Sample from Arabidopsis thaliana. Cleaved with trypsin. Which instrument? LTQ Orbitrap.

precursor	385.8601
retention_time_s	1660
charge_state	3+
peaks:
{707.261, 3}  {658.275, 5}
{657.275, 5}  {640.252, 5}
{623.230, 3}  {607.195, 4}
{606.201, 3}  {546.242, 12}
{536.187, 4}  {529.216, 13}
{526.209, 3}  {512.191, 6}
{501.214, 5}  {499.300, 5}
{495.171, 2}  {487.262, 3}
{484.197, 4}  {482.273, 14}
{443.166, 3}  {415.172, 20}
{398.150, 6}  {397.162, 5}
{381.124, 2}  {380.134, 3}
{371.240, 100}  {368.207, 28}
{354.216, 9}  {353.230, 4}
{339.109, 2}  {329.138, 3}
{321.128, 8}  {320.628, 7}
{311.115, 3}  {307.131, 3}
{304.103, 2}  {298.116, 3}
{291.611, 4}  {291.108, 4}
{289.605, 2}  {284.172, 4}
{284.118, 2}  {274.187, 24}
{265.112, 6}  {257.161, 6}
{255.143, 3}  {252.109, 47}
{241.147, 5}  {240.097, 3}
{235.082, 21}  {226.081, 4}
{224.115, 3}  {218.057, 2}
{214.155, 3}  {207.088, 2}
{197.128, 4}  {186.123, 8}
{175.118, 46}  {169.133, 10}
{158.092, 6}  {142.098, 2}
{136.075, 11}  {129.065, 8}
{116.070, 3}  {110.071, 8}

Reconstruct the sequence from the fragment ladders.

Given a precursor m/z of 385.8601 and a charge of 3+, the neutral mass equals 1154.558 Da.

y-ion ladder, read starting at the C-terminus, from H2O plus a proton (19.018):
y1 175.118: +156.100 = R
y2 274.187: +99.069 = V
y3 371.240: +97.053 = P
y4 499.300: +128.060 = Q
Step from the final y ion to the whole peptide (MH+): 656.27 = an open gap

b ladder, starting at 1.007 for a proton, read from the N-terminus:
b2 252.109: +251.102 = possibly H + N
b3 415.172: +163.063 = Y
b4 529.216: +114.044 = N
b5 657.275: +128.059 = Q

These singly charged ions give only part of the sequence: {251.102}YNQQPVR.

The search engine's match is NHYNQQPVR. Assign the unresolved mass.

NH weighs 251.102, for the gap of 251.102.
Total: 1154.558 Da calculated, 1154.558 Da from the precursor.

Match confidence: 0.99
Fragment annotation: 110.07 -> immonium H, 136.08 -> immonium Y, 158.09 -> y1-NH3, 169.13 -> int(PV-CO), 175.12 -> y1, 186.12 -> y3(2+), 197.13 -> int(PV), 224.12 -> a2, 235.08 -> b2-NH3, 252.11 -> b2, 257.16 -> y2-NH3, 265.11 -> b4(2+), 274.19 -> y2, 320.63 -> b5-NH3(2+), 329.14 -> b5(2+), 353.23 -> y3-H2O, 354.22 -> y3-NH3, 371.24 -> y3, 397.16 -> b3-H2O, 398.15 -> b3-NH3, 415.17 -> b3, 482.27 -> y4-NH3, 499.30 -> y4, 512.19 -> b4-NH3, 529.22 -> b4, 640.25 -> b5-NH3, 657.28 -> b5